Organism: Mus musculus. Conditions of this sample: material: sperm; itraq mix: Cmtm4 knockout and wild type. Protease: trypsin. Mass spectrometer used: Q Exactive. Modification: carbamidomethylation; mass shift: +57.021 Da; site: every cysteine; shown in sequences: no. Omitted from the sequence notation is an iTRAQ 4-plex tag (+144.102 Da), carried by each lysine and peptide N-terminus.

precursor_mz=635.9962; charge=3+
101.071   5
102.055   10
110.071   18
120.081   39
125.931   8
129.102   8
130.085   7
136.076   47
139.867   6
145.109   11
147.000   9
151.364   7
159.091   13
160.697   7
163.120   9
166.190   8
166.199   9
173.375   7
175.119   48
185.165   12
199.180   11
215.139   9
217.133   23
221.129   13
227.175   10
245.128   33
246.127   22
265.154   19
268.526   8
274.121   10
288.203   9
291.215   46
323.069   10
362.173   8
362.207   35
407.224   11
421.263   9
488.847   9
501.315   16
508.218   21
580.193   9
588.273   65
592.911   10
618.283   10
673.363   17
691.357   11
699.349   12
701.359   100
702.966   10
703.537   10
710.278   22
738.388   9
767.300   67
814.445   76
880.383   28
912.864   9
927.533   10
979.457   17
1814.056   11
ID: AEENLLLVLGSDMSDR (very strong)
Share of listed intensity explained: 46%; Bonds covered: 9 of 15; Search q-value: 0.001; Precursor neutral mass: 1904.967 Da
Peak labels:
101.071   5 ?
102.055   10 imm E
110.071   18 ?
120.081   39 ?
125.931   8 ?
129.102   8 ?
130.085   7 ?
136.076   47 ?
139.867   6 ?
145.109   11 whole tag
147.000   9 ?
151.364   7 ?
159.091   13 ?
160.697   7 ?
163.120   9 ?
166.190   8 ?
166.199   9 ?
173.375   7 ?
175.119   48 y1
185.165   12 ?
199.180   11 LL-CO internal
215.139   9 ?
217.133   23 ?
221.129   13 ?
227.175   10 LL internal
245.128   33 ?
246.127   22 ?
265.154   19 ?
268.526   8 ?
274.121   10 ?
288.203   9 ?
291.215   46 ?
323.069   10 ?
362.173   8 ?
362.207   35 ?
407.224   11 ?
421.263   9 ?
488.847   9 ?
501.315   16 ?
508.218   21 y4
580.193   9 ?
588.273   65 b4
592.911   10 ?
618.283   10 ?
673.363   17 a5
691.357   11 ?
699.349   12 ?
701.359   100 b5
702.966   10 ?
703.537   10 ?
710.278   22 y6
738.388   9 ?
767.300   67 y7
814.445   76 b6
880.383   28 y8
912.864   9 ?
927.533   10 b7
979.457   17 y9
1814.056   11 ?